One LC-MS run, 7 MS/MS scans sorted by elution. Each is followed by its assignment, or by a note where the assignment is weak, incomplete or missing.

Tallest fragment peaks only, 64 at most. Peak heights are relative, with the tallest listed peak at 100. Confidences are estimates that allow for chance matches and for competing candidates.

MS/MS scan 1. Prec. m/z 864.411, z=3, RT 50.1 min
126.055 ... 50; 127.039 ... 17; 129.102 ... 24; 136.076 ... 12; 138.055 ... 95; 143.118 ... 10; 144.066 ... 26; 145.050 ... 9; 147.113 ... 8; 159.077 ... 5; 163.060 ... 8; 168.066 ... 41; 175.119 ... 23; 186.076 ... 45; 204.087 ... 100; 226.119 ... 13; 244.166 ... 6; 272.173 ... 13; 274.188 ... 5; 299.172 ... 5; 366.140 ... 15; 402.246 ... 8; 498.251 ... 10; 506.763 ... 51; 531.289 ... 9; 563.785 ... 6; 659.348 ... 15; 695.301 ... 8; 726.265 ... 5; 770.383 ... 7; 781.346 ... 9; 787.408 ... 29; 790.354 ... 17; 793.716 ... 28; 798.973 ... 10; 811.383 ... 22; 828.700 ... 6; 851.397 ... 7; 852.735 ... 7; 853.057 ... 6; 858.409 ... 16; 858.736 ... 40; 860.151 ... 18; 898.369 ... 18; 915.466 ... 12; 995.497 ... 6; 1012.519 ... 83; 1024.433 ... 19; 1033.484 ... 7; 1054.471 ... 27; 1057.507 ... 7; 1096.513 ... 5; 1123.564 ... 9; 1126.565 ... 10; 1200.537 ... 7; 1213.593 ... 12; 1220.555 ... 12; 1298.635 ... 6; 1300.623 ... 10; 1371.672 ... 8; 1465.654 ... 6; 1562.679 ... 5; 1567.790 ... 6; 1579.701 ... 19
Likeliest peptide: LGQTADDH[Carbamidomethyl]EPVSASNPQQQEQVR - 50% / LGQTADD[Carbamidomethyl]HEPVSASNPQQQEQVR - 10% / LGQTAD[Carbamidomethyl]DHEPVSASNPQQQEQVR - 5% / LGQTADDHE[Carbamidomethyl]PVSASNPQQQEQVR - 5% / none of these - 30%
The fragments leave the site open.
Matched peaks, taking the likeliest candidate: 1012.519 [y8]; 506.763 [y8++]; 858.736 [precursor-NH3+++]; 787.408 [y6]; 175.119 [y1]; 1579.701 [b15]; 1024.433 [b9]; 790.354 [b15++]; 858.409 [precursor-H2O+++]; 659.348 [y5]; 226.119 [int PQ]; 915.466 [y7]; 1220.555 [b11]; 1213.593 [y10]; 1126.565 [y9]; 143.118 [a2]; 498.251 [y8-NH3++]; 531.289 [y4]; 781.346 [b15-H2O++]; 1371.672 [y12]; 402.246 [y3]; 1200.537 [b22-NH3++]; 770.383 [y6-NH3]; 563.785 [y9++]; 1567.790 [y14]; 995.497 [y8-NH3]; 1465.654 [b14]; 299.172 [b3]; 159.077 [int SA]; 274.188 [y2]; 1562.679 [b15-NH3]; 1096.513 [y19++]

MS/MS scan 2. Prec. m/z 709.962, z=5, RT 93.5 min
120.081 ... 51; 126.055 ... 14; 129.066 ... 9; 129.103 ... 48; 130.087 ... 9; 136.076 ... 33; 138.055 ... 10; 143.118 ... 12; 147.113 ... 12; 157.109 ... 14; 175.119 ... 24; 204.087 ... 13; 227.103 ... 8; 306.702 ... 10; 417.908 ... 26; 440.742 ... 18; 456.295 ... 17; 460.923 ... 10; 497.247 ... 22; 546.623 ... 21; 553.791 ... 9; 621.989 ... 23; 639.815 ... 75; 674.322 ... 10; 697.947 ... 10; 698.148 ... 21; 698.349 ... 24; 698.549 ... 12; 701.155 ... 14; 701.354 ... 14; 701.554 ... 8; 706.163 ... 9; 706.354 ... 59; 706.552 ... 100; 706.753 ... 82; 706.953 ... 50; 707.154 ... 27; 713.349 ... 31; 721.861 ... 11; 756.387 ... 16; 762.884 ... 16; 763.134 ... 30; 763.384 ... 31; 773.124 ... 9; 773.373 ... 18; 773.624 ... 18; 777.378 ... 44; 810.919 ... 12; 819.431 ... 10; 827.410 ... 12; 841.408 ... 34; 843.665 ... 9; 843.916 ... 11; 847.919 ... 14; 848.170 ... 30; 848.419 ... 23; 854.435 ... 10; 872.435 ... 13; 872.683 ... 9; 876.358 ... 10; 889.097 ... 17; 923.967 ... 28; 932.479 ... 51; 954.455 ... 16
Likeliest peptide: RPQDNLRPEGDFQQPEQEEWRPAERPIAR as its M+1 isotope - 90%
Calculated monoisotopic mass: 3543.7356 Da
Matched peaks: 706.552 [precursor-NH3^5 isotope]; 706.753 [precursor-NH3^5 2nd isotope]; 639.815 [b11++]; 706.354 [precursor-NH3^5]; 120.081 [immonium F]; 932.479 [y15++]; 706.953 [precursor-NH3^5 3rd isotope]; 777.378 [b13++]; 841.408 [b14++]; 713.349 [b12++]; 923.967 [y15-NH3++]; 417.908 [y10+++]; 175.119 [y1]; 621.989 [y15+++]; 497.247 [b4]; 546.623 [y13+++]; 440.742 [b7++]; 889.097 [y22+++]; 456.295 [y4]; 756.387 [y18+++]; 954.455 [b16++]; 157.109 [y1-H2O]; 810.919 [y13-NH3++]; 819.431 [y13++]; 460.923 [y11+++]; 306.702 [y5++]; 553.791 [b9++]; 227.103 [int PE]

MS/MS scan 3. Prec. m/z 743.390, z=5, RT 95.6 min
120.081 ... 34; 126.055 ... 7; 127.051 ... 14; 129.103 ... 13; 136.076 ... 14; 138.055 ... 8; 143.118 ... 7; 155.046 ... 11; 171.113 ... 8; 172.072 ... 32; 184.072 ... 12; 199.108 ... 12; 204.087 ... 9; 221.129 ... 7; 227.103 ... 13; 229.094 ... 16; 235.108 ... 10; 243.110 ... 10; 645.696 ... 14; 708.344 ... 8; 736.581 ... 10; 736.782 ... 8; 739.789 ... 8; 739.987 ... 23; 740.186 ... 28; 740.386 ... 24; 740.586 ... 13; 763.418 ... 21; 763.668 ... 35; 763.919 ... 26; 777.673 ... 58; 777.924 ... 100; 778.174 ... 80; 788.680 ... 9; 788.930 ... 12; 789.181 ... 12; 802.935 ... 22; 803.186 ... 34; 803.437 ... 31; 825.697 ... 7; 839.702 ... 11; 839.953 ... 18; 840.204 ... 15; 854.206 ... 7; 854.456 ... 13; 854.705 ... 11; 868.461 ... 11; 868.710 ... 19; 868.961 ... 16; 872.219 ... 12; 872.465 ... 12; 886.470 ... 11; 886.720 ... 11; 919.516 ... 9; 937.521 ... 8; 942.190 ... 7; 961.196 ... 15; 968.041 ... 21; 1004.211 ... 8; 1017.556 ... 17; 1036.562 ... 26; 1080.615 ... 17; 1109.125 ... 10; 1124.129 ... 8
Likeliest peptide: GNADFTPEAAQVAH[Carbamidomethyl]SPKPPAHINLRPSPNIQQPR - 25% / none of these - 75%
Matched peaks: 120.081 [immonium F]; 172.072 [b2]; 740.186 [precursor-NH3^5 isotope]; 1036.562 [y9]; 740.386 [precursor-NH3^5 2nd isotope]; 739.987 [precursor-NH3^5]; 968.041 [y17++]; 1080.615 [y19++]; 961.196 [y26+++]; 645.696 [y17+++]; 740.586 [precursor-NH3^5 3rd isotope]; 155.046 [b2-NH3]; 243.110 [b3]; 919.516 [y16++]; 739.789 [precursor-H2O^5]; 1004.211 [y27+++]; 1124.129 [y20++]; 937.521 [y25+++]

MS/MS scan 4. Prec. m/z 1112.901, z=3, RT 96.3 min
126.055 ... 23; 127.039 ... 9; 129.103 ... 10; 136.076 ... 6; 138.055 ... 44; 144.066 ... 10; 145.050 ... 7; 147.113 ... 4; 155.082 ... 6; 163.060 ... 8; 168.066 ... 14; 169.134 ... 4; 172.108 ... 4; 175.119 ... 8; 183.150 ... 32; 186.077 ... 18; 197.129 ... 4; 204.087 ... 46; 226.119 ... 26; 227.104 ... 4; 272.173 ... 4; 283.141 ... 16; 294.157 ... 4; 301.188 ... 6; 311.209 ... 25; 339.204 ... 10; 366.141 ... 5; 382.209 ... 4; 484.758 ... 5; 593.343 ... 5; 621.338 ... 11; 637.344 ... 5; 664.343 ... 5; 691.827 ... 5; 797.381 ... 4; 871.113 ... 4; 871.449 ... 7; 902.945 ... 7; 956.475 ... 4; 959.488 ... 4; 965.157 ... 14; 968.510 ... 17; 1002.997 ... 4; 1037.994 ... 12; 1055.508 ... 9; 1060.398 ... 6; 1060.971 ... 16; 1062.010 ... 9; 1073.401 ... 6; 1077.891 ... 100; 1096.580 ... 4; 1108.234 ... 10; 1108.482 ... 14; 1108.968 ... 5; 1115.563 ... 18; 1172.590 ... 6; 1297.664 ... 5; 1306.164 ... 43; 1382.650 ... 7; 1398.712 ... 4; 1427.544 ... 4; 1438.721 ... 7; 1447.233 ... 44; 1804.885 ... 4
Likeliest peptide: AGPIPGQPGLNPQSLGPQSGPGQGAPPH[Carbamidomethyl]PGQMPR - 30% / AGPIPGQPGLNPQSLGPQSGPGQGAPPHPGQM[Carbamidomethyl]PR - 5% / none of these - 65%
The fragments leave the site open.
Matched peaks, taking the likeliest candidate: 226.119 [b3]; 311.209 [a4]; 621.338 [b7]; 339.204 [b4]; 175.119 [y1]; 593.343 [a7]; 1297.664 [b14-NH3]; 272.173 [y2]; 1002.997 [y20-H2O++]

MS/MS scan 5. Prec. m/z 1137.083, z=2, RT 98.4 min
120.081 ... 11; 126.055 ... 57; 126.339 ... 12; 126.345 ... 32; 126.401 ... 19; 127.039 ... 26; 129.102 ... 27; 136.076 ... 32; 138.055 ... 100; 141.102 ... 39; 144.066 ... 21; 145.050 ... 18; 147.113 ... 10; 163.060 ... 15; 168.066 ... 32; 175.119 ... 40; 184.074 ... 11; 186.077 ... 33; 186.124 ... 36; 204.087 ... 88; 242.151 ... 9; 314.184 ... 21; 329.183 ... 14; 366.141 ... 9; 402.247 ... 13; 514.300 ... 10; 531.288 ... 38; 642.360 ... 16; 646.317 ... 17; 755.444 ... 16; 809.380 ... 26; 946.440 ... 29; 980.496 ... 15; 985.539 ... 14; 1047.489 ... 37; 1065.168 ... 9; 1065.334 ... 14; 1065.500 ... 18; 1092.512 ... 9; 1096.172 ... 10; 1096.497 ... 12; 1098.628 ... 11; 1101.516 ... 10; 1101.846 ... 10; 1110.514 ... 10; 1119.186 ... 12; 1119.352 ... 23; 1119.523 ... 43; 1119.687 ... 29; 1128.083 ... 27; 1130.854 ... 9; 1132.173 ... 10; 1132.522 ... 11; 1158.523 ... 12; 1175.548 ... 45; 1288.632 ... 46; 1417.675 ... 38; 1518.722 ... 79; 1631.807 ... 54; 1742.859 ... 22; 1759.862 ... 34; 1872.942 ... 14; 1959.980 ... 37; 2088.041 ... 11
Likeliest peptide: [Carbamidomethyl]-KQSLQLTEIQTHYDEVQR - 80% / K[Carbamidomethyl]QSLQLTEIQTHYDEVQR - 5%
The fragments leave the site open.
Matched peaks, taking the likeliest candidate: 1518.722 [y12]; 1631.807 [y13]; 1288.632 [y10]; 1175.548 [y9]; 175.119 [y1]; 531.288 [y4]; 1417.675 [y11]; 1047.489 [y8]; 1959.980 [y16]; 186.124 [b1]; 1759.862 [y14]; 136.076 [immonium Y]; 946.440 [y7]; 1128.083 [precursor-H2O++]; 809.380 [y6]; 314.184 [b2]; 646.317 [y5]; 755.444 [b6]; 642.360 [b5]; 980.496 [y16++]; 1872.942 [y15]; 985.539 [b8]; 329.183 [int QSL]; 402.247 [y3]; 1158.523 [y9-NH3]; 2088.041 [y17]; 1098.628 [b9]; 514.300 [b4]; 242.151 [int LQ]

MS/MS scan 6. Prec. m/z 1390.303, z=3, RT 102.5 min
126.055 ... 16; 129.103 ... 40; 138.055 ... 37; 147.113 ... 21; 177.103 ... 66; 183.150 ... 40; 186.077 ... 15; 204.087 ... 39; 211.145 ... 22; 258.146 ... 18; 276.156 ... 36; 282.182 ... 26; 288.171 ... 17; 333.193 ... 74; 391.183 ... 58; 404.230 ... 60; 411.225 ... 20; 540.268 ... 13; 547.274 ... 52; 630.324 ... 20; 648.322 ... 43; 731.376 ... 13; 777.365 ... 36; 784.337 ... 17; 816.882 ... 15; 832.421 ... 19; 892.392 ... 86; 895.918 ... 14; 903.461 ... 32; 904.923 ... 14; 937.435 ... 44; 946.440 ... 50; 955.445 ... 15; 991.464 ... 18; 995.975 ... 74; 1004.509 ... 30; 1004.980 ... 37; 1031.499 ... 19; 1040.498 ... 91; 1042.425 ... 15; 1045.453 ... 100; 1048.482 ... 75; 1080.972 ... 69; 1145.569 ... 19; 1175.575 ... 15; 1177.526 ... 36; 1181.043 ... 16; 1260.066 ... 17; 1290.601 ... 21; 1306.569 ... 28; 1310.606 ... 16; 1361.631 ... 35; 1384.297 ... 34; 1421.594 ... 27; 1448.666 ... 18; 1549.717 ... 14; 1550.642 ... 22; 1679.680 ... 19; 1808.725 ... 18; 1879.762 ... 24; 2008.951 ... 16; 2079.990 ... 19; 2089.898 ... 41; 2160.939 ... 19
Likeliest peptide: FK[Carbamidomethyl]APETTATGNDASTTGTTVAPIAEEEDEEGVDETGVDEK - 35% / [Carbamidomethyl]-FKAPETTATGNDASTTGTTVAPIAEEEDEEGVDETGVDEK - 20% / none of these - 45%
The fragments leave the site open.
Matched peaks, taking the likeliest candidate: 1045.453 [y19++]; 1040.498 [b21++]; 892.392 [y8]; 1048.482 [y10]; 333.193 [b2]; 995.975 [b20-H2O++]; 1080.972 [y20++]; 404.230 [b3]; 391.183 [y3]; 547.274 [y5]; 946.440 [b19-H2O++]; 648.322 [y6]; 2089.898 [y19]; 183.150 [int PI-CO]; 129.103 [y1-H2O]; 1004.980 [b20++]; 777.365 [y7]; 276.156 [y2]; 1177.526 [y11]; 1361.631 [b13]; 1384.297 [precursor-H2O+++]; 903.461 [b8]; 1004.509 [b9]; 1306.569 [y12]; 1421.594 [y13]; 282.182 [int API]; 1879.762 [y17]; 1550.642 [y14]; 211.145 [int PI]; 147.113 [y1]; 1290.601 [b12]; 630.324 [b5]; 411.225 [int PIAE]; 2160.939 [y20]; 832.421 [b7]; 1679.680 [y15]; 1031.499 [b21-H2O++]; 1145.569 [b23++]; 2079.990 [b21]; 1448.666 [b14]; 991.464 [y9]; 1808.725 [y16]; 258.146 [y2-H2O]; 1260.066 [y24++]; 2008.951 [b20]; 816.882 [b16-H2O++]; 1175.575 [b11]; 955.445 [b19++]; 895.918 [b18-H2O++]; 1549.717 [b15]; 904.923 [b18++]; 540.268 [int PIAEE]; 731.376 [b6]

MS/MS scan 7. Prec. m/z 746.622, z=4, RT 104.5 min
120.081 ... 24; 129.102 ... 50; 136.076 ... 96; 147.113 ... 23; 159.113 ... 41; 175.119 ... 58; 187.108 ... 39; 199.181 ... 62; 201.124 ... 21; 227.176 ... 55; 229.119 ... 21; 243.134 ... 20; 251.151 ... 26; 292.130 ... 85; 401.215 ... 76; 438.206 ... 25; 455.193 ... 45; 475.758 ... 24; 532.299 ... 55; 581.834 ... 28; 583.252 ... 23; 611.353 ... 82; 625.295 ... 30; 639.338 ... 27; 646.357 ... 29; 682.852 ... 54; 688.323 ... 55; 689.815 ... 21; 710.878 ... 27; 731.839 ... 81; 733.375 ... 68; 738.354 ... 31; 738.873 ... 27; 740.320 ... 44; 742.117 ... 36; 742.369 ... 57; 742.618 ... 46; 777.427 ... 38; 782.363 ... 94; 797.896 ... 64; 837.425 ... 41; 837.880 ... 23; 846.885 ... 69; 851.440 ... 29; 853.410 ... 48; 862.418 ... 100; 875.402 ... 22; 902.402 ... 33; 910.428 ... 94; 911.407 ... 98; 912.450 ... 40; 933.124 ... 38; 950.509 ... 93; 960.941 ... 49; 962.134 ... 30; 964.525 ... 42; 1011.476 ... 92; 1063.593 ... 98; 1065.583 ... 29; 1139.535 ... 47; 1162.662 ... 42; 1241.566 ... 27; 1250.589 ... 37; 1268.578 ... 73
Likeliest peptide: VSAGGQHTVLLVEETSSQREPS[Phospho]PIPER - 99%
Calculated monoisotopic mass: 2982.4448 Da
Matched peaks: 862.418 [y15-H3PO4++]; 911.407 [y15++]; 1063.593 [b11]; 782.363 [y13++]; 950.509 [b10]; 611.353 [y5]; 731.839 [y12++]; 401.215 [y3]; 846.885 [y14++]; 733.375 [y13-H3PO4++]; 797.896 [y14-H3PO4++]; 199.181 [int LL-CO]; 175.119 [y1]; 742.369 [precursor-NH3++++]; 688.323 [y11++]; 532.299 [b11++]; 227.176 [int LL]; 682.852 [y12-H3PO4++]; 960.941 [y16++]; 742.618 [precursor-NH3++++ isotope]; 1162.662 [b12]; 837.425 [b9]; 159.113 [a2]; 187.108 [b2]; 777.427 [y7-H3PO4]; 933.124 [y25+++]; 742.117 [precursor-H2O++++]; 902.402 [y15-H2O++]; 738.354 [b8]; 962.134 [y26+++]; 646.357 [b13++]; 581.834 [b12++]; 639.338 [y11-H3PO4++]; 710.878 [b14++]; 438.206 [y7++]; 475.758 [b10++]; 837.880 [y14-H2O++]; 875.402 [y7]; 229.119 [int VE]; 201.124 [int TV]

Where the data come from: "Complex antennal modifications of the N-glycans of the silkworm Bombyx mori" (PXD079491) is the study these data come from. Sample species: Bombyx mori. Sample details: extract: HILIC glycopeptide enrichment, trypsin in-solution digest. The peptides come from proteins digested with trypsin. Acquisition: HCD on Q Exactive HF.